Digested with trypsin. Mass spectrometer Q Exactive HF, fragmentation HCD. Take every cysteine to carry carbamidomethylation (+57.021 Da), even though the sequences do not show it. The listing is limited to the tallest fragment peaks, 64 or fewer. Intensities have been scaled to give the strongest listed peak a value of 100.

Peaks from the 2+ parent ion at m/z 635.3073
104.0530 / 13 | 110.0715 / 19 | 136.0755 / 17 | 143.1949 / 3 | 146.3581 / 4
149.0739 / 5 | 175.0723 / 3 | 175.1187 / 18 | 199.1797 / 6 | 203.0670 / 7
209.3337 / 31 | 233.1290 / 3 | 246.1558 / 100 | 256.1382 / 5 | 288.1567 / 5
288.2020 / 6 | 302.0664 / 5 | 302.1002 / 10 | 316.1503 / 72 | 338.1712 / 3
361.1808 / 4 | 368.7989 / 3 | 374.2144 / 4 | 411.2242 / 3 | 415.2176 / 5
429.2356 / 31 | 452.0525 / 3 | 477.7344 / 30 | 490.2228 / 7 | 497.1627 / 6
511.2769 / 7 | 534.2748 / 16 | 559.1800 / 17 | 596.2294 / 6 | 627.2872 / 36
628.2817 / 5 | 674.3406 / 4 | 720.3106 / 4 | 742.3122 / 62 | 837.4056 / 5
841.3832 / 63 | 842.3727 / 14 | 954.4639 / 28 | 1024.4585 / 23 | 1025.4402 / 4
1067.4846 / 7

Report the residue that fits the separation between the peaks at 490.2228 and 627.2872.
That is a gap of 137.0644, so it matches histidine (H) (residue mass 137.0589).

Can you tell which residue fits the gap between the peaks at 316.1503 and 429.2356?
They sit 113.0853 apart, and that matches leucine or isoleucine (L/I) (residue mass 113.0841).

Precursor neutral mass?
1268.600 Da, found by subtracting 1.00728 from the m/z and multiplying the difference by 2.

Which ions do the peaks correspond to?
{"110.0715": "immonium H", "175.0723": "a2", "175.1187": "y1", "203.0670": "b2", "246.1558": "y2", "288.1567": "a3", "316.1503": "b3", "361.1808": "y3", "411.2242": "b4-H2O", "429.2356": "b4", "477.7344": "y8^2", "490.2228": "y4", "497.1627": "int(DHED)", "534.2748": "y9^2", "627.2872": "y5", "742.3122": "y6", "841.3832": "y7", "954.4639": "y8", "1024.4585": "b9"}

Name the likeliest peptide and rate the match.
  SDILVDHEDAR (confidence 0.99)
Looks chimeric with: MQHSNSHSSDPYVNDYYHQAR, 4+, precursor 634.77. Ions: y3 374.2144, y4 511.2769, y5 674.3406, y6 837.4056